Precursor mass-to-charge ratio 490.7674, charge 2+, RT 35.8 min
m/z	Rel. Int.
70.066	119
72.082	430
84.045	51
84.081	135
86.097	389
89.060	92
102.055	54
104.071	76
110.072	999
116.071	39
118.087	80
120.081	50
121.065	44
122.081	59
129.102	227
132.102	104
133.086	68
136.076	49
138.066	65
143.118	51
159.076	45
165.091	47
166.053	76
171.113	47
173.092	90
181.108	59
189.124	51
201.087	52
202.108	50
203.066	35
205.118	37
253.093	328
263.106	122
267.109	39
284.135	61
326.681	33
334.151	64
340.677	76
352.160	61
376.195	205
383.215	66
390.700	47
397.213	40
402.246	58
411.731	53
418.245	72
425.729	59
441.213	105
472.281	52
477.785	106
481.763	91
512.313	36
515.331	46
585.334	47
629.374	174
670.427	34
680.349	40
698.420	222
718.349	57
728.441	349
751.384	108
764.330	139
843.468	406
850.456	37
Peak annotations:
118.087	y1 +V
189.124	y2 +A
402.246	y4 +GR
515.331	y5 +L
629.374	y6 +N
728.441	y7 +V
843.468	y8 +D
253.093	b2 +HD
352.160	b3 +V
171.113	y2-H2O
334.151	b3-H2O
481.763	prec-H2O 2+
72.082	imm V
86.097	imm L/I
110.072	imm H
Best match: HDVNLGRAV (99%)
Modifications: none
Chemical formula: C41H69N15O13
Theoretical neutral mass: 979.5199 Da
Mass error: +0.3 ppm
Bond coverage: 7 of 8
Protein match: Pre-mRNA-processing-splicing factor 8 (PRPF8, Q6P2Q9)
Taxon: Homo sapiens
Measured neutral mass: 979.520 Da
Order not shown by the fragments: G6-R7

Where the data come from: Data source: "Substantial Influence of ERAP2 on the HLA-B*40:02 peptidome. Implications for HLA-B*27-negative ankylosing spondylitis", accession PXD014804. The sample was taken from Homo sapiens. Sample details: strain: HMy2.C1R transfected with HLA-B*40:02; material: B lymphoblastoid cells; extract: HLA class I-bound peptides (W6/32 immunoaffinity, acid elution). The peptides were measured without protease digestion. Acquisition details: instrument Q Exactive, fragmentation HCD.